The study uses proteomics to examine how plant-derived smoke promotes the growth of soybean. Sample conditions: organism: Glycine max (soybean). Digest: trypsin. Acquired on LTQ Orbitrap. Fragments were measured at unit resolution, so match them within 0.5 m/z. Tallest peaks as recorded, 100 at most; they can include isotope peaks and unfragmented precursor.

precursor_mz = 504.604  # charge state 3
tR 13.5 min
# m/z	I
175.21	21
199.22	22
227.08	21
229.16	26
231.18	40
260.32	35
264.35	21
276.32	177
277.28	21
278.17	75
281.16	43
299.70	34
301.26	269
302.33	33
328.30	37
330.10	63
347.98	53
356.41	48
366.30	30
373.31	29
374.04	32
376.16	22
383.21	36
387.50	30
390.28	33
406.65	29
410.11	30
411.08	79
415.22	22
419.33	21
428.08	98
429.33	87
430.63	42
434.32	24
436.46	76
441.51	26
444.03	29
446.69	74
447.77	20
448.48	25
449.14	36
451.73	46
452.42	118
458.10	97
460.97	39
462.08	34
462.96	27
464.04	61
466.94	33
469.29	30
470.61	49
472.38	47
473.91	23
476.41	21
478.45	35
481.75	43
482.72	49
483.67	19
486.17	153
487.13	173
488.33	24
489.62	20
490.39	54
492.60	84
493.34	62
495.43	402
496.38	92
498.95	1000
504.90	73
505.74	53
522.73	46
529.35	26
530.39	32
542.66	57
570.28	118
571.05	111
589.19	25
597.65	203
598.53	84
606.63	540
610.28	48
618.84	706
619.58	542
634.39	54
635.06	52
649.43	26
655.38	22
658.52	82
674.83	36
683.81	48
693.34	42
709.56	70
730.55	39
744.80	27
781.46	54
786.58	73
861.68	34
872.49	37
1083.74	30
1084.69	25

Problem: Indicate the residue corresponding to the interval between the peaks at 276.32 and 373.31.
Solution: That is a gap of 96.99, so it matches proline (P) (residue mass 97.05).

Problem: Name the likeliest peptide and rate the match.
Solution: KFPPQQQQTQPGK
ID confidence: very strong, 98%

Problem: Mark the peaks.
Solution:
301.26,y3
429.33,y4
530.39,y5
658.52,y6
786.58,y7
458.10,y8 2+
570.28,y10 2+
618.84,y11 2+
276.32,b2
373.31,b3
428.08,b7 2+
1083.74,b9
606.63,b10 2+
452.42,b4-H2O
597.65,b10-H2O 2+
498.95,p-H2O 3+
1084.69,b9 M+1

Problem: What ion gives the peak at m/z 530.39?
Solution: m/z 530.39, ion y5, the last 5 residues (TQPGK), charge 1+.

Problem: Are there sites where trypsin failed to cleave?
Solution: 1, after K1.

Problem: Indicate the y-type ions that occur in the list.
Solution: y3, y4, y5, y6, y7, y8, y10 and y11.

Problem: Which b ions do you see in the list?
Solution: b2, b3, b7, b9 and b10.